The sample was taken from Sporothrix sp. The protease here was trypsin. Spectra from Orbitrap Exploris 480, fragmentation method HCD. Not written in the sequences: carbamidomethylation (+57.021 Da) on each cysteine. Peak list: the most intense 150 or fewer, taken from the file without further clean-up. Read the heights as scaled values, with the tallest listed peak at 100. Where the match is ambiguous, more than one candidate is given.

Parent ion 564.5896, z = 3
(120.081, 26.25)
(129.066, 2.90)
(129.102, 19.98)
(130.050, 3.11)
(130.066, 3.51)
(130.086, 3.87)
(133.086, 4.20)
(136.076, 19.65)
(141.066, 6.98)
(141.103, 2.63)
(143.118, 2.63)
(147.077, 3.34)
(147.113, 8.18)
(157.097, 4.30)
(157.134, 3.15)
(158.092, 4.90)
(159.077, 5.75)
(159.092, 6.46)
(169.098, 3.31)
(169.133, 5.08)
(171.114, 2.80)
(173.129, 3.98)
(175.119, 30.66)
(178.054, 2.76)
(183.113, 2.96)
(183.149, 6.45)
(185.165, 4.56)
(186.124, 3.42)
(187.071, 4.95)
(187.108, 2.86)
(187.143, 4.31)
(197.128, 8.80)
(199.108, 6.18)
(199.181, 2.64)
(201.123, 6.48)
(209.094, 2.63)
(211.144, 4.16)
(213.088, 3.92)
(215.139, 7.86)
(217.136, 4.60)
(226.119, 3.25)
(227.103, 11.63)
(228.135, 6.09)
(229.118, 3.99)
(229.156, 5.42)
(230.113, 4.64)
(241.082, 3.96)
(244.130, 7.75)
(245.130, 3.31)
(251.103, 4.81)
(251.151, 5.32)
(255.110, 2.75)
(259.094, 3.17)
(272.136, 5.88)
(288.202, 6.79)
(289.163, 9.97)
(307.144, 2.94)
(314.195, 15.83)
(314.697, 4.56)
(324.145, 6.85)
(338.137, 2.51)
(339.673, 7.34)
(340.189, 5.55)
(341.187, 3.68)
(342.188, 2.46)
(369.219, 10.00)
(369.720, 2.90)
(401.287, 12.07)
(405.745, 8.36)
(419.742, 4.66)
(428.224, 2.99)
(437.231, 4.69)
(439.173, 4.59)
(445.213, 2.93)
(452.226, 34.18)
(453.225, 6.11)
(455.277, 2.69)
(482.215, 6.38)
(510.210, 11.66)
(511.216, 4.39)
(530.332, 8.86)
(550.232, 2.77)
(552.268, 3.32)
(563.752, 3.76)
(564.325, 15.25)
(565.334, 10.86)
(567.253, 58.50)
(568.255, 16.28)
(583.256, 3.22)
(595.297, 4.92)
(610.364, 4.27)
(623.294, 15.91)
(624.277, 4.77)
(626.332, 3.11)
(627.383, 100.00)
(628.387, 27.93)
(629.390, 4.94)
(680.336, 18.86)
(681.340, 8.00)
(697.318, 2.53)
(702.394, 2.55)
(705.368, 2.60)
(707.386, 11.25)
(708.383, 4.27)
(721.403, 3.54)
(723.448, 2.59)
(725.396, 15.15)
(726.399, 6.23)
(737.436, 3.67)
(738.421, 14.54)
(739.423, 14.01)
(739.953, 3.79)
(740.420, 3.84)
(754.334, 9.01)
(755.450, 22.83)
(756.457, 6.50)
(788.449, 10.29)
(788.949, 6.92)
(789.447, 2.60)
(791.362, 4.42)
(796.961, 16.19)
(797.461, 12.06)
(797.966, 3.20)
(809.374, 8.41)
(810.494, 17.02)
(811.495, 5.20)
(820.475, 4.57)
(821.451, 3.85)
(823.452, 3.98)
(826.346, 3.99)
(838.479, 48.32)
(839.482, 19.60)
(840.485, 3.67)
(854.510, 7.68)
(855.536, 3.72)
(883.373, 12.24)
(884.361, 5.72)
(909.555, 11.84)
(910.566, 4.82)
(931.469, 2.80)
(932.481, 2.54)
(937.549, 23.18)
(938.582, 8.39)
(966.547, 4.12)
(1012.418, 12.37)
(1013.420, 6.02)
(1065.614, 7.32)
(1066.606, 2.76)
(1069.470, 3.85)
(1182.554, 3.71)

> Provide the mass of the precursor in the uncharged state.
The calculation (m/z − 1.00728) × 3 returns 1690.747 Da.

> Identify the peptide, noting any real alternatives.
ADWHLMEEIDYNR (0.99)

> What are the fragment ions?
* 175.12 = y1
* 289.16 = y2
* 452.23 = y3
* 567.25 = y4
* 680.34 = y5
* 809.37 = y6
* 1069.47 = y8
* 1182.55 = y9
* 187.07 = b2
* 510.21 = b4
* 623.29 = b5
* 754.33 = b6
* 883.37 = b7
* 1012.42 = b8
* 158.09 = y1-NH3
* 272.14 = y2-NH3
* 550.23 = y4-NH3
* 791.36 = y6-H2O
* 159.08 = a2
* 482.22 = a4
* 595.30 = a5
* 437.23 = internal WHL
* 439.17 = internal DWH
* 136.08 = immonium Y
* 159.09 = immonium W
* 453.23 = y3 isotope
* 511.22 = b4 isotope
* 568.26 = y4 isotope
* 681.34 = y5 isotope
* 1013.42 = b8 isotope

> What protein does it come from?
Eukaryotic translation initiation factor 3 subunit D (SEUCBS140593_009427, A0ABP0CWF8, Sporothrix eucalyptigena), residues 184 to 196.

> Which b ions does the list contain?
b2, b4, b5, b6, b7 and b8.

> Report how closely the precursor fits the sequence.
m/z (calc) = 564.5876; error = +3.6 ppm.

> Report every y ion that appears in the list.
y1, y2, y3, y4, y5, y6, y8 and y9.